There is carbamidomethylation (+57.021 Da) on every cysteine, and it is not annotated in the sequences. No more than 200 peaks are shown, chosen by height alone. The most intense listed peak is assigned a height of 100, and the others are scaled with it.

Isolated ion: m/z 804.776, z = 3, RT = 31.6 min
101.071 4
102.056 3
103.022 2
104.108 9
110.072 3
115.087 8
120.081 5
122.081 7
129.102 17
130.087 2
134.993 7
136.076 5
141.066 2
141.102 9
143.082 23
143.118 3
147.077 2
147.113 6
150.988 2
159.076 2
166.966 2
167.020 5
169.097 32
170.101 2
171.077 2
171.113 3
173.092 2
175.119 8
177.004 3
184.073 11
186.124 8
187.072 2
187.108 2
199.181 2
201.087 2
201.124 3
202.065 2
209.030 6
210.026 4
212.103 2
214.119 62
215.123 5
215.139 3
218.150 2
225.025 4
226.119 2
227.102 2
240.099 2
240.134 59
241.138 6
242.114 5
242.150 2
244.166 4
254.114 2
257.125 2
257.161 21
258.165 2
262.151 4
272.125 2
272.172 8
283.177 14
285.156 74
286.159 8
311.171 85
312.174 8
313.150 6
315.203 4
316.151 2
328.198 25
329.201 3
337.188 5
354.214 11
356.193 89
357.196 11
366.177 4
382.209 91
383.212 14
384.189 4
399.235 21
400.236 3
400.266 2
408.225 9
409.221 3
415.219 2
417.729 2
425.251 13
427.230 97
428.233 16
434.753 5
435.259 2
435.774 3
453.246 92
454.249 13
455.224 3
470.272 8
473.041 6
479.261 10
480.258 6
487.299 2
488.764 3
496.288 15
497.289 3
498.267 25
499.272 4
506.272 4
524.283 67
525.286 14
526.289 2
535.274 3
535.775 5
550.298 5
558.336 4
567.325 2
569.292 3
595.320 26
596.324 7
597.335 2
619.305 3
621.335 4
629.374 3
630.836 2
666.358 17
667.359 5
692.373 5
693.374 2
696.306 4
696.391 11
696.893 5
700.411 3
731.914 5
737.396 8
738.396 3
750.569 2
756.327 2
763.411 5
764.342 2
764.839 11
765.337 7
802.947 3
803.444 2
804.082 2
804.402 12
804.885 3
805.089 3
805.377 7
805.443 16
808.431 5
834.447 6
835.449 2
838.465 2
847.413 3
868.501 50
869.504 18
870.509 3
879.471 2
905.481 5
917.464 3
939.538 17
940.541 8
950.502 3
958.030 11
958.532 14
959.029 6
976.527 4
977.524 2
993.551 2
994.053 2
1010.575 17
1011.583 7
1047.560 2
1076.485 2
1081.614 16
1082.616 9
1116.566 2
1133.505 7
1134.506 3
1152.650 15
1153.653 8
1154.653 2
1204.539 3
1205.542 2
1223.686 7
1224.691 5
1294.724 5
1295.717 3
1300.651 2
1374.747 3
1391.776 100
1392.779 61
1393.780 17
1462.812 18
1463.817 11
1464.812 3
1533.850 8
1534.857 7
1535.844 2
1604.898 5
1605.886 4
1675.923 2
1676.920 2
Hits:
1. AAAAAAAPAAAAAAPAAAAAAPAAAASKPR, 0.99
Elemental formula: C104H174N34O32 | Share of listed intensity explained: 74% | Backbone bonds with an ion: 27 of 29 | Measured neutral mass: 2411.306 Da | Stretches of unproven order: P22-A23
Fragment assignments: 175.12 is y1 | 272.17 is y2 | 400.27 is y3 | 487.30 is y4 | 558.34 is y5 | 629.37 is y6 | 700.41 is y7 | 868.50 is y9 | 434.75 is y9(2+) | 939.54 is y10 | 470.27 is y10(2+) | 1010.58 is y11 | 1081.61 is y12 | 1152.65 is y13 | 1223.69 is y14 | 1294.72 is y15 | 1391.78 is y16 | 696.39 is y16(2+) | 1462.81 is y17 | 731.91 is y17(2+) | 1533.85 is y18 | 1604.90 is y19 | 802.95 is y19(2+) | 1675.92 is y20 | 838.47 is y20(2+) | 958.03 is y23(2+) | 993.55 is y24(2+) | 143.08 is b2 | 214.12 is b3 | 285.16 is b4 | 356.19 is b5 | 427.23 is b6 | 498.27 is b7 | 595.32 is b8 | 666.36 is b9 | 737.40 is b10 | 808.43 is b11 | 879.47 is b12 | 950.50 is b13 | 1374.75 is y16-NH3 | 409.22 is b6-H2O | 480.26 is b7-H2O | 115.09 is a2 | 186.12 is a3 | 257.16 is a4 | 328.20 is a5 | 399.24 is a6 | 567.33 is a8 | 141.07 is int. AS-H2O | 141.10 is int. AP-CO | 159.08 is int. AS | 169.10 is int. AP | 240.13 is int. AAP | 311.17 is int. AAAP | 382.21 is int. PAAAA | 453.25 is int. PAAAAA | 170.10 is int. AP M+1 | 215.12 is b3 M+1 | 241.14 is int. AAP M+1 | 258.17 is a4 M+1 | 286.16 is b4 M+1 | 312.17 is int. AAAP M+1 | 329.20 is a5 M+1 | 357.20 is b5 M+1 | 383.21 is int. PAAAA M+1 | 400.24 is a6 M+1 | 428.23 is b6 M+1 | 435.26 is y9(2+) M+1 | 454.25 is int. PAAAAA M+1 | 499.27 is b7 M+1 | 596.32 is b8 M+1 | 667.36 is b9 M+1 | 696.89 is y16(2+) M+1 | 738.40 is b10 M+1 | 803.44 is y19(2+) M+1 | 869.50 is y9 M+1 | 870.51 is y9 M+2 | 940.54 is y10 M+1 | 958.53 is y23(2+) M+1 | 959.03 is y23(2+) M+2 | 994.05 is y24(2+) M+1 | 1011.58 is y11 M+1 | 1082.62 is y12 M+1 | 1153.65 is y13 M+1 | 1154.65 is y13 M+2 | 1224.69 is y14 M+1 | 1295.72 is y15 M+1 | 1392.78 is y16 M+1 | 1393.78 is y16 M+2 | 1463.82 is y17 M+1 | 1464.81 is y17 M+2 | 1534.86 is y18 M+1 | 1676.92 is y20 M+1

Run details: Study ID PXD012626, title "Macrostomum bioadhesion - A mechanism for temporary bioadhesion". Sample origin: Macrostomum lignano. Experimental condition: strain: DV1. Digestion protease: trypsin. The spectra come from Q Exactive, and fragmentation was by HCD.